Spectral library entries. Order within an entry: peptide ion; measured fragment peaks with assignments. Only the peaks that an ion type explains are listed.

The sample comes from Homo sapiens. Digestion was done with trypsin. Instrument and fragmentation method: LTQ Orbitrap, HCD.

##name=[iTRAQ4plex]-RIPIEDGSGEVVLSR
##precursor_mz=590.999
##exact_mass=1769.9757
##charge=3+
145.109:99 (whole tag)
151.109:51 (b1++)
158.092:82 (y1-NH3)
175.119:207 (y1)
183.149:119 (int(IP-CO))
211.144:48 (int(IP))
256.177:103 (b3++)
262.151:77 (y2)
301.210:149 (b1)
312.719:139 (b4++)
357.225:70 (y3-H2O)
375.235:454 (y3)
377.240:272 (b5++)
386.298:60 (a2)
397.268:132 (b2-NH3)
414.294:79 (b2)
425.748:108 (b6-H2O++)
434.754:798 (b6++)
463.265:300 (b7++)
474.304:999 (y4)
497.775:146 (b8-H2O++)
506.780:66 (b8++)
526.286:72 (b9-H2O++)
535.293:59 (b9++)
573.372:541 (y5)
596.436:131 (a4)
599.813:141 (b10++)
607.406:57 (b4-NH3)
624.431:193 (b4)
649.345:45 (b11++)
702.415:152 (y6)
753.474:130 (b5)
759.436:256 (y7)
846.467:44 (y8)
868.501:57 (b6)
903.489:64 (y9)
Estimated confidence: 99%

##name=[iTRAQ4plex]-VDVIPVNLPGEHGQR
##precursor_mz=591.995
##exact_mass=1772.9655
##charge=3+
110.071:229 (Imm-H)
145.108:334 (whole tag)
155.081:68 (int(PG))
169.133:228 (int(PV-CO))
175.119:157 (y1)
197.128:146 (int(PV))
311.171:69 (int(PVN))
359.205:626 (b2)
360.201:182 (y3)
381.685:54 (y7-H2O++)
390.691:202 (y7++)
430.278:171 (a3)
458.273:999 (b3)
497.257:338 (y4)
543.363:93 (a4)
571.358:532 (b4)
626.299:60 (y5)
683.322:193 (y6)
767.477:59 (b6)
780.374:640 (y7)
Estimated confidence: 99%